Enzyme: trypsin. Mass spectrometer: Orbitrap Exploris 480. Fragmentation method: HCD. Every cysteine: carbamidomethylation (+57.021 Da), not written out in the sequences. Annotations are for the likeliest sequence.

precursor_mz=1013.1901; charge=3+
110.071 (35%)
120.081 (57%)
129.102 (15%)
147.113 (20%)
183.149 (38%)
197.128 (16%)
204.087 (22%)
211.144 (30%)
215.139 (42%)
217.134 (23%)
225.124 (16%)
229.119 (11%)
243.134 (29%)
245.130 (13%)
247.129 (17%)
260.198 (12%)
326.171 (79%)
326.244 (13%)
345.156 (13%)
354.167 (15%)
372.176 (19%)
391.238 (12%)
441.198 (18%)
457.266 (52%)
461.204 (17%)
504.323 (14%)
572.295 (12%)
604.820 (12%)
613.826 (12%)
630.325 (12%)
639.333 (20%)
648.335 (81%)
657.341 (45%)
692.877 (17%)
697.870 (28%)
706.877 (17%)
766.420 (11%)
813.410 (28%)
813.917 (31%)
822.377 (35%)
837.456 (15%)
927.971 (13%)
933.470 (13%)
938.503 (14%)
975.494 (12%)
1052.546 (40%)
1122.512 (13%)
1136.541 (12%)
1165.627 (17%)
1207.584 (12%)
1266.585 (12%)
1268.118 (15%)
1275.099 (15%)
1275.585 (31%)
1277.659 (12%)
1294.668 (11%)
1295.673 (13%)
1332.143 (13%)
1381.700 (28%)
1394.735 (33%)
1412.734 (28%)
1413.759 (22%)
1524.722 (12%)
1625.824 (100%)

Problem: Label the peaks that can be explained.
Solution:
147.11,y1+
260.20,y2+
391.24,y3+
504.32,y4+
766.42,y6+
837.46,y7+
938.50,y8+
1052.55,y9+
1165.63,y10+
1294.67,y11+
1381.70,y12+
1625.82,y14+
813.41,y14++
243.13,b2+
372.18,b3+
613.83,b10++
657.34,b11++
1412.73,b12+
706.88,b12++
129.10,y1-H2O+
1277.66,y11-NH3+
639.33,y11-NH3++
225.12,b2-H2O+
354.17,b3-H2O+
604.82,b10-H2O++
1295.67,b11-H2O+
648.34,b11-H2O++
1394.74,b12-H2O+
697.87,b12-H2O++
927.97,b16-H2O++
215.14,a2+
197.13,int(VP)
217.13,int(PF-CO)
229.12,int(LD)
245.13,int(PF)
461.20,int(PFSE)
110.07,Imm-H
120.08,Imm-F
813.92,y14++ isotope

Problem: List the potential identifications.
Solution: ELELDKFITHSVPFSEINTAFDLMLK
ID confidence: secure
Alternative assignments: nothing close